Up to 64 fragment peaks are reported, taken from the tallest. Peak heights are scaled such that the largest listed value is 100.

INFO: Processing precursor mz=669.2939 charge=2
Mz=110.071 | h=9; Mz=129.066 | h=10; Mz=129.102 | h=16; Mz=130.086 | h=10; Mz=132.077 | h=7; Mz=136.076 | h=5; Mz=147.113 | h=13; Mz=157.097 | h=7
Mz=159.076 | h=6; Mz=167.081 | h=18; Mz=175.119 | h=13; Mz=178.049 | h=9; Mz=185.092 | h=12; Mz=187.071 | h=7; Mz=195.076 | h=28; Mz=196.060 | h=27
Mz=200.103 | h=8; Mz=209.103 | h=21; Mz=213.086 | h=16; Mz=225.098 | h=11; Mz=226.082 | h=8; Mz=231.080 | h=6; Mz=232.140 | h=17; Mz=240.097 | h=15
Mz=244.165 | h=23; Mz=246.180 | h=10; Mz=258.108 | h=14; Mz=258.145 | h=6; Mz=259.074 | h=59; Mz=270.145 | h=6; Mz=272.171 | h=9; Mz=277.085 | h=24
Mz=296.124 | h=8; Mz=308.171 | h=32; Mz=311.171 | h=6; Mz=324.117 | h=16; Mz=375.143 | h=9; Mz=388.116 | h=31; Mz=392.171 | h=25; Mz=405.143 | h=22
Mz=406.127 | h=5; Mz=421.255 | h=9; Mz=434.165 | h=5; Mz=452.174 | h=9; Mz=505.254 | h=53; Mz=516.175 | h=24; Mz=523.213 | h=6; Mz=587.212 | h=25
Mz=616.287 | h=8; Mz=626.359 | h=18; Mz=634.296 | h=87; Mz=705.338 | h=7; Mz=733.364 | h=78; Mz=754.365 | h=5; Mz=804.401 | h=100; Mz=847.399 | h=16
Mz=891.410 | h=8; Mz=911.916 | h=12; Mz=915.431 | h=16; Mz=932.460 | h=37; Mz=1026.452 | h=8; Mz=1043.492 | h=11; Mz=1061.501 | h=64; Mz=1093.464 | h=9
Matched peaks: 175.119 = y1 | 200.103 = internal QA | 213.086 = b2-CH4SO | 232.140 = y2 | 240.097 = internal EQ-H2O | 258.108 = internal EQ | 259.074 = b2-H2O | 277.085 = b2 | 375.143 = y3-NH3 | 388.116 = b3-H2O | 392.171 = y3 | 405.143 = internal M(ox)EQ | 406.127 = b3 | 505.254 = y4 | 516.175 = b4-H2O | 587.212 = b5-H2O | 616.287 = y5-H2O | 634.296 = y5 | 733.364 = y6 | 804.401 = y7 | 915.431 = y8-NH3 | 932.460 = y8 | 1043.492 = y9-H2O | 1061.501 = y9
Top candidate: EM(ox)EQAVELC(cam)GR
Posterior probability: 0.99
Chemical formula: C52H88N16O21S2; Monoisotopic mass: 1336.5751 Da; Precursor mass error: -1.4 ppm; Intensity explained: 63%; From protein: Inhibitor of nuclear factor kappa-B kinase subunit beta (IKBKB, O14920); Precursor neutral mass: 1336.573 Da; Residues whose order the peaks leave open: E1-M2

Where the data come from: The sample analysed here came from Homo sapiens. Proteins were cut into peptides with trypsin. Tandem mass spectra were obtained by HCD.